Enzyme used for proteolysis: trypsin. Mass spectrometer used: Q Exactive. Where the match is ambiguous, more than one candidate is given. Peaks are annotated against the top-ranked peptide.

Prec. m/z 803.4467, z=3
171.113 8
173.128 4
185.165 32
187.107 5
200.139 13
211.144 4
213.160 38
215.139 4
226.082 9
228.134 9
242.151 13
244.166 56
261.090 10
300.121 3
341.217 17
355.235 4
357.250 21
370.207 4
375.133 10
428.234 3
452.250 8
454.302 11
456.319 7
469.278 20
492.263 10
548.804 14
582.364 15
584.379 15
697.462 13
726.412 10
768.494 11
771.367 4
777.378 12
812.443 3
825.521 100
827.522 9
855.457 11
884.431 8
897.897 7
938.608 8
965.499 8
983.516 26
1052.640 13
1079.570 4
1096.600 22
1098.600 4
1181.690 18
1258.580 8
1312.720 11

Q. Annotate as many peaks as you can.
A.
y2: 244.166
y3: 357.250
y4: 456.319
y5: 584.379
y6: 697.462
y7: 768.494
y8: 825.521
y9: 938.608
y10: 1052.640
y11: 1181.690
y12: 1312.720
b2: 213.160
b5: 454.302
b8: 726.412
b9: 855.457
b10: 983.516
b11: 1096.600
b10-H2O: 965.499
b11-NH3: 1079.570
a2: 185.165
int LG: 171.113
int NI-CO: 200.139
int LP: 211.144
int NI: 228.134
int QL: 242.151
int ME: 261.090
int IQV: 341.217
int LLGA: 355.235
int GAIQ: 370.207
int MEN: 375.133

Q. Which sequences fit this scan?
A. VLLGASNAEQLMENIGAIQVLPK [almost certain]

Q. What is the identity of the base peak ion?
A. The signal at m/z 825.521 is annotated y8: the last 8 residues (GAIQVLPK), charge 1+.